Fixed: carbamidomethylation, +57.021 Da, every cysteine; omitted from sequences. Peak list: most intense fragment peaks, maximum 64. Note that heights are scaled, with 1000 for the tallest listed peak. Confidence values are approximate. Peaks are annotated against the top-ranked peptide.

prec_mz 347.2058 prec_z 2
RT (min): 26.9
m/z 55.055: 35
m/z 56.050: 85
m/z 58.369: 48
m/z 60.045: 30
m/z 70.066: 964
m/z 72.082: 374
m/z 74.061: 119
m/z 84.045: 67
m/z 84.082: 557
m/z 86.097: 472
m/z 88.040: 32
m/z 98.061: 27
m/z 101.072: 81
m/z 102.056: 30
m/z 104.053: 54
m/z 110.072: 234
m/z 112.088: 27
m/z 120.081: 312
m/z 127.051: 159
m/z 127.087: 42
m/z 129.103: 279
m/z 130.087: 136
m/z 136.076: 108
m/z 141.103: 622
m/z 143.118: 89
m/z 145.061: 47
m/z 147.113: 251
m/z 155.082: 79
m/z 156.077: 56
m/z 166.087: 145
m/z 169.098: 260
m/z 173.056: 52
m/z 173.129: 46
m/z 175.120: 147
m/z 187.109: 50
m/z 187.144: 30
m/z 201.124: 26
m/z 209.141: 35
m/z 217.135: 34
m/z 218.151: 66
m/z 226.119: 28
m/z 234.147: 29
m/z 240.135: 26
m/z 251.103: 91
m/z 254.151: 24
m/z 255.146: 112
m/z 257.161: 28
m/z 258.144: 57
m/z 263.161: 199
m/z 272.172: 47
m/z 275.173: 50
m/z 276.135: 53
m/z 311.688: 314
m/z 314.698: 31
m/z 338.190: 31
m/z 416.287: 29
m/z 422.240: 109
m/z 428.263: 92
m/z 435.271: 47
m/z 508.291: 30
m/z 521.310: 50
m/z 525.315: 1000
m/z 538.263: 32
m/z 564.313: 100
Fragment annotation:
* 175.120 = y1 +R
* 272.172 = y2 +P
* 428.263 = y4 +GV
* 525.315 = y5 +P
* 263.161 = y5(2+)
* 311.688 = y6(2+) +P
* 169.098 = b2 +AP
* 422.240 = b5 +PGV
* 255.146 = y2-NH3
* 508.291 = y5-NH3
* 141.103 = a2
* 127.087 = int(PG-CO)
* 155.082 = int(PG)
* 254.151 = int(PGV)
* 70.066 = imm P
* 72.082 = imm V
* 112.088 = imm R-NH3
Top candidate: APPGVPR
Confidence in the match: probable
Modifications: none
Elemental formula: C31H52N10O8
Calculated monoisotopic mass: 692.3970 Da
Bonds covered: 5 of 6
Observed mass: 692.397 Da

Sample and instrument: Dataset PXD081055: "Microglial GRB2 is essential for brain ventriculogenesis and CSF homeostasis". The biological material was derived from Mus musculus. Experimental condition: material: whole brain; genotype: wild type (Grb2 fl/fl control). Protein digestion was performed with trypsin. Data were collected with HCD fragmentation on Q Exactive Plus.